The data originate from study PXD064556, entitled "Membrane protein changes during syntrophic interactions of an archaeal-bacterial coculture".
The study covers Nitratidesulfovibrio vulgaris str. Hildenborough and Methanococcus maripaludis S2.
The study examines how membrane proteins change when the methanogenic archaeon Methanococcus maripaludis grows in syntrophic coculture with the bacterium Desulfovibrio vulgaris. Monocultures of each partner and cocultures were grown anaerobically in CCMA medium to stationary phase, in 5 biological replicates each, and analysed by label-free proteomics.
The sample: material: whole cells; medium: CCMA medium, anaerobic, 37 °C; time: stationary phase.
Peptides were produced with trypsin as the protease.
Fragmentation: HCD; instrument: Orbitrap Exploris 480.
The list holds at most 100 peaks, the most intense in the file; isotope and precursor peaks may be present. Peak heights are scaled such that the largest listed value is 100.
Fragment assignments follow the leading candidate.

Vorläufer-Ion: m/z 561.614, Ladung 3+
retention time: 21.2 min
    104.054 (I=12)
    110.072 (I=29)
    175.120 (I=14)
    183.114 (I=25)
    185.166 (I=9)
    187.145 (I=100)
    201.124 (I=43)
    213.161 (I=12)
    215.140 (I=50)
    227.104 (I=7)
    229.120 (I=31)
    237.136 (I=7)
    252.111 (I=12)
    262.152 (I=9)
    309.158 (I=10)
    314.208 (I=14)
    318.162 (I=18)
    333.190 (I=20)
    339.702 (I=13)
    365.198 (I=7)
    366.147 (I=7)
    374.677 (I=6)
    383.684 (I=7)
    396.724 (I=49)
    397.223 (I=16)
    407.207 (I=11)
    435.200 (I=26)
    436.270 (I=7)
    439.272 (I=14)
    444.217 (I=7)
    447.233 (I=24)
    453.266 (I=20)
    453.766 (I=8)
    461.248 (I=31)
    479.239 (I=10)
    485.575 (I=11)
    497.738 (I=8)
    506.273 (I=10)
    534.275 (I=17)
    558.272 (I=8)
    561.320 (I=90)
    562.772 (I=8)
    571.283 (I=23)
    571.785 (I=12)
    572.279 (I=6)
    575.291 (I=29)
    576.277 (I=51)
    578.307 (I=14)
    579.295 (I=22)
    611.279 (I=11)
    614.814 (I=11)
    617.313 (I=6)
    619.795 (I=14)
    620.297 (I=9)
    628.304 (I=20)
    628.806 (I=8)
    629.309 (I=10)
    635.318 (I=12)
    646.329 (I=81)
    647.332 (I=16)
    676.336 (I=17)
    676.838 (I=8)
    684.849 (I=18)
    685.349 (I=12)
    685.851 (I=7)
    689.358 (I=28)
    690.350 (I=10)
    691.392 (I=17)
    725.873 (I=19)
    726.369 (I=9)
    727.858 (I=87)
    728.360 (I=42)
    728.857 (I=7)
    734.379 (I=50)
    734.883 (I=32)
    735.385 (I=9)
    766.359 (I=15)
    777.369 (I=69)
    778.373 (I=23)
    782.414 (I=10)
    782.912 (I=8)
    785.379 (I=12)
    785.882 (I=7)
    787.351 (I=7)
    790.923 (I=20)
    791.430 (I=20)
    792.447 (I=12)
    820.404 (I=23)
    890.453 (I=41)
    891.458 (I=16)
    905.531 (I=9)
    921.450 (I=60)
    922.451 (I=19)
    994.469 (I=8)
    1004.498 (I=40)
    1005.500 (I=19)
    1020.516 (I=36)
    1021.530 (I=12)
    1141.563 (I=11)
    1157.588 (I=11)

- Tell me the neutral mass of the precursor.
  Taking the proton mass 1.00728 off the m/z and then multiplying by 3 gives 1681.820 Da.

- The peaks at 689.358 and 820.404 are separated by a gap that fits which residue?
  The observed gap, 131.046, agrees with the residue mass of methionine (M), 131.040.

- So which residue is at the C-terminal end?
  R, that is, arginine.

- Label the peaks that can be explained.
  [(175.120, "y1"), (262.152, "y2"), (333.190, "y3"), (461.248, "y4"), (576.277, "y5"), (689.358, "y6"), (820.404, "y7"), (921.450, "y8"), (1020.516, "y9"), (1157.588, "y10"), (579.295, "y10(2+)"), (614.814, "y11(2+)"), (727.858, "y13(2+)"), (485.575, "y13(3+)"), (785.379, "y14(2+)"), (229.120, "b2"), (994.469, "b9"), (497.738, "b9(2+)"), (444.217, "y4-17"), (558.272, "y5-18"), (201.124, "a2"), (435.200, "internal PEAH"), (635.318, "internal PEAHVT"), (104.054, "imm M"), (110.072, "imm H"), (728.360, "y13(2+) iso1"), (728.857, "y13(2+) iso2"), (785.882, "y14(2+) iso1"), (922.451, "y8 iso1")]

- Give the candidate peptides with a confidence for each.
  LDPEAHVTMIDQASR (confidence 99%)